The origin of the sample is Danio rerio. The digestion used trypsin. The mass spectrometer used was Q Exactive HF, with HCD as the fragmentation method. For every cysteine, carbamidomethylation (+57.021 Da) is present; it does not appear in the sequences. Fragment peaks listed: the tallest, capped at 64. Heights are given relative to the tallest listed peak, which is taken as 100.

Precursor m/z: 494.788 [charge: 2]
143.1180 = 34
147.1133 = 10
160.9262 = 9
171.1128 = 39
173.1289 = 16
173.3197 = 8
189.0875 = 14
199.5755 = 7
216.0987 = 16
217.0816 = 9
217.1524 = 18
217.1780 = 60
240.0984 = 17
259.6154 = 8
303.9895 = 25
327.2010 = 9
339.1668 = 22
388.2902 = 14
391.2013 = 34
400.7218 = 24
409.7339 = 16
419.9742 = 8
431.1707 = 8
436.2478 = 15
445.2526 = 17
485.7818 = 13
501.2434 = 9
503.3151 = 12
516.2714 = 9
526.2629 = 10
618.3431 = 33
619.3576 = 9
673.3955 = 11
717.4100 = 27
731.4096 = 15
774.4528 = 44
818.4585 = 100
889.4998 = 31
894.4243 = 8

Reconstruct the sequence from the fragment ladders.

At charge 2+, a precursor m/z of 494.788 gives a neutral mass of 987.561 Da.

y series, read from the C-terminus, starting from water plus a proton (19.018):
y1 147.1133: +128.0955 = K
y3 388.2902: +241.1769 = a gap that could be K + L/I
y4 503.3151: +115.0249 = D
y5 618.3431: +115.0280 = D
y6 717.4100: +99.0669 = V
y7 818.4585: +101.0485 = T
y8 889.4998: +71.0413 = A
Remainder from the last y ion to MH+: 99.07 = V

Together the steps give VATVDD<gap 241.1769>K, with each open stretch written as its mass.

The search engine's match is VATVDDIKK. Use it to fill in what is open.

IK accounts for the 241.1769 gap (calc. 241.179).
Peptide mass: 987.560 Da (calculated).

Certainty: 99%
Peak assignments: 147.11: y1 +K, 388.29: y3 +IK, 503.32: y4 +D, 618.34: y5 +D, 717.41: y6 +V, 818.46: y7 +T, 409.73: y7^2+, 889.50: y8 +A, 445.25: y8^2+, 171.11: b2 +VA, 400.72: y7-18^2+, 436.25: y8-18^2+, 143.12: a2, 485.78: precursor-18^2+